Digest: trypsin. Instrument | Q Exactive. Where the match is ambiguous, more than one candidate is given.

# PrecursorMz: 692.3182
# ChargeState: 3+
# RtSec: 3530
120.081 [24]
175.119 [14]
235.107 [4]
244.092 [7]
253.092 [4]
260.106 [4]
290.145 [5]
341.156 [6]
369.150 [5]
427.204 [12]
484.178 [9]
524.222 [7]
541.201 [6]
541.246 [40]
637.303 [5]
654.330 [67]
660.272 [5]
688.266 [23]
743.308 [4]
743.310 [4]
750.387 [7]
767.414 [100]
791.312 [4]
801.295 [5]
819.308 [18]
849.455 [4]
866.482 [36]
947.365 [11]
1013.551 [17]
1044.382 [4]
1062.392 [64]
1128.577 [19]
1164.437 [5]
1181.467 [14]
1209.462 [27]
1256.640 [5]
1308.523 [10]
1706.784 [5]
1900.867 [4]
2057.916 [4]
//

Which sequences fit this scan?
* SSGHDGFMQDFVLLNHDR - 99%

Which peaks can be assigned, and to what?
{"120.081": "imm. F", "175.119": "y_1", "244.092": "int. QD", "253.092": "int. HD", "260.106": "int. MQ", "290.145": "y_2", "341.156": "a_4", "369.150": "b_4", "427.204": "y_3", "484.178": "b_5", "524.222": "y_4-NH3", "541.201": "b_6", "541.246": "y_4", "637.303": "y_5-NH3", "654.330": "y_5", "660.272": "a_7", "688.266": "b_7", "750.387": "y_6-NH3", "767.414": "y_6", "791.312": "a_8", "801.295": "b_8-H2O", "819.308": "b_8", "849.455": "y_7-NH3", "866.482": "y_7", "947.365": "b_9", "1013.551": "y_8", "1044.382": "b_10-H2O", "1062.392": "b_10", "1128.577": "y_9", "1181.467": "a_11", "1209.462": "b_11", "1256.640": "y_10", "1308.523": "b_12", "1706.784": "y_14", "1900.867": "y_16"}

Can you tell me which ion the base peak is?
The peak at m/z 767.414 is the ion y_6, which here means the last 6 residues (LLNHDR), charge 1+.

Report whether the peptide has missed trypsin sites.
There are none.

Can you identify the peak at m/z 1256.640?
m/z 1256.640 is identified as y_10, representing the last 10 residues (QDFVLLNHDR), charge 1+.